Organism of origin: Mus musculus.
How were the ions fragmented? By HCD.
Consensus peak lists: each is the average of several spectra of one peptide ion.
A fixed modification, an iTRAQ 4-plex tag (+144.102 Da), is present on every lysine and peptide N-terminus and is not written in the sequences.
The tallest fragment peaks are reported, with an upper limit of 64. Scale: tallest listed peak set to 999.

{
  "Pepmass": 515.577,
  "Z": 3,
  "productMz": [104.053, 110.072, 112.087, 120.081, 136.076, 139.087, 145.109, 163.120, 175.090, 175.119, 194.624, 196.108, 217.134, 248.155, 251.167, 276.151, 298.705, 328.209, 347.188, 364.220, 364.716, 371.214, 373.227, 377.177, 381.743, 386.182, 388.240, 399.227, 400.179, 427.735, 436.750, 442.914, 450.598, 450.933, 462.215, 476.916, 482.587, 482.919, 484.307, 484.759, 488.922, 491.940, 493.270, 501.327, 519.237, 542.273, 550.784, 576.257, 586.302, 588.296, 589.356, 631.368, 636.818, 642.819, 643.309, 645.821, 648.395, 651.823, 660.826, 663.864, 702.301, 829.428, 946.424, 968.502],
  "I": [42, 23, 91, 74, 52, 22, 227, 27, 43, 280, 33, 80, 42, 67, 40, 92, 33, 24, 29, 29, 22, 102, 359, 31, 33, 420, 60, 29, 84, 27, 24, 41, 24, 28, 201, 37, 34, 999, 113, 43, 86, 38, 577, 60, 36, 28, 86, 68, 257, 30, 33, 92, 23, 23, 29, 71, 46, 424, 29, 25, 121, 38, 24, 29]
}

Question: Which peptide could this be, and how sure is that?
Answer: MADGGGS[+79.9663]PFLGRR
Assignment confidence: 99%
Next best: -

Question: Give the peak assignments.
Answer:
  175.12 y1
  388.24 y3
  194.62 y3++
  501.33 y4
  251.17 y4++
  648.40 y5
  373.23 y6++
  400.18 y11+++
  276.15 b1
  347.19 b2
  462.22 b3
  519.24 b4
  576.26 b5
  371.21 y3-NH3
  631.37 y5-NH3
  364.72 y6-NH3++
  493.27 y10-H3PO4++
  550.78 y11-H3PO4++
  586.30 y12-H3PO4++
  702.30 b7-H3PO4
  946.42 b9-H3PO4
  636.82 b12-H3PO4++
  248.16 a1
  482.92 prec-H3PO4+++
  104.05 immonium M
  112.09 immonium R-NH3
  120.08 immonium F
  145.11 tag ion